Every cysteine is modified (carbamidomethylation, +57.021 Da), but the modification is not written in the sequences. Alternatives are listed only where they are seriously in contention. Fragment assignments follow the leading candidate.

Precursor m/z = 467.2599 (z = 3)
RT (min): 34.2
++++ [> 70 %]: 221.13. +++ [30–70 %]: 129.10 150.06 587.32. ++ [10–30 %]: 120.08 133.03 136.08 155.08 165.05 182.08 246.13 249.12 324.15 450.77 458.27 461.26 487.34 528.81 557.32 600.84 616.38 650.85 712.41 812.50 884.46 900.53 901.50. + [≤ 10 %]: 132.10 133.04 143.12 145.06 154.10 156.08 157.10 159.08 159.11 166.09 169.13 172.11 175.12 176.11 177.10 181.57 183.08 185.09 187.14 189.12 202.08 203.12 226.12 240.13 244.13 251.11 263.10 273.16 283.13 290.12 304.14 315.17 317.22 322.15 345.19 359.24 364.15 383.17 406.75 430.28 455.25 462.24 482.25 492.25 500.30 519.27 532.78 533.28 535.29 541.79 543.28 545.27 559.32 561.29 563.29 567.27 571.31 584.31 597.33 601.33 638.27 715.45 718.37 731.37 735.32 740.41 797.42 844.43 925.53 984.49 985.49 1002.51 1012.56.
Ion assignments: 132.10 is y(1), 189.12 is y(2), 317.22 is y(3), 159.11 is y(3)^2, 900.53 is y(8), 450.77 is y(8)^2, 500.30 is y(9)^2, 528.81 is y(10)^2, 557.32 is y(11)^2, 600.84 is y(12)^2, 183.08 is b(2)-NH3, 383.17 is b(5)-H2O, 533.28 is b(11)-H2O^2, 597.33 is b(12)-H2O^2, 172.11 is a(2), 461.26 is prec-H2O^3
Candidate sequences:
* QASGGVGERLQKGL 90%
Modified residues: none; Elemental formula: C58H102N20O20; Calculated mass: 1398.7579 Da; Bonds covered: 8 of 13; Protein match: Carnitine O-acetyltransferase (CRAT, P43155); Protein positions: 74-87

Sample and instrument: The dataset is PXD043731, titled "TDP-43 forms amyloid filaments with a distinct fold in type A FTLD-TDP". The sample was taken from Homo sapiens. The proteins underwent chymotrypsin digestion. Tandem mass spectra were obtained on Orbitrap Eclipse by means of HCD fragmentation.